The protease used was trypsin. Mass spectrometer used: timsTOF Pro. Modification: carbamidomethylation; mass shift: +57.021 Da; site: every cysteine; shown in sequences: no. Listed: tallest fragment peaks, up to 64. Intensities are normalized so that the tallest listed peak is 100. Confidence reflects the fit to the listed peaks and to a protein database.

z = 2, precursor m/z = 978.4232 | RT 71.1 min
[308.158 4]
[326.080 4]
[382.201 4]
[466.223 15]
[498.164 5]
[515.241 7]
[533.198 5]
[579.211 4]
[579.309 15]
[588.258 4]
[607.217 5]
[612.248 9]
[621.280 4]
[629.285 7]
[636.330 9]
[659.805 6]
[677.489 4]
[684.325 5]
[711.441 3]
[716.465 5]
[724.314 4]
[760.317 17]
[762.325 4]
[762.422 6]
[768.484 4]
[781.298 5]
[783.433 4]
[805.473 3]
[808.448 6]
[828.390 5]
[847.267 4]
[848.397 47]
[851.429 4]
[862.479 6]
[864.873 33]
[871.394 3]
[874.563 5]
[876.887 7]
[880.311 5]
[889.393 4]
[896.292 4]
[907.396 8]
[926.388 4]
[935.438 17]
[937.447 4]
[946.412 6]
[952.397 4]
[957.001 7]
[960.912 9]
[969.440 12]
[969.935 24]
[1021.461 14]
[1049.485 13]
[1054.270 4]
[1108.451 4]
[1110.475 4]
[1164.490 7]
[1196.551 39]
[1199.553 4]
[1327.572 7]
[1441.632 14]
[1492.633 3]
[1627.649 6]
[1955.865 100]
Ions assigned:
* 466.22 = y4
* 579.31 = y5
* 636.33 = y6
* 848.40 = y8
* 935.44 = y9
* 1049.49 = y10
* 1196.55 = y11
* 1327.57 = y12
* 1441.63 = y13
* 864.87 = y16++
* 515.24 = b5
* 629.29 = b6
* 760.32 = b7
* 907.40 = b8
* 1108.45 = b10
* 382.20 = b4-H2O
* 969.44 = precursor-H2O++
* 969.94 = precursor-NH3++
* 1955.87 = precursor
Possible sequences:
1. NITADNMFNSPDGIGFDK: fairly high
Molecular formula: C84H126N22O30S
Calculated monoisotopic mass: 1954.8731 Da
Precursor mass error: -21.1 ppm
Observed mass: 1954.832 Da
Stretches of unproven order: N1-I2, T3-D5, P11-D12, G15-K18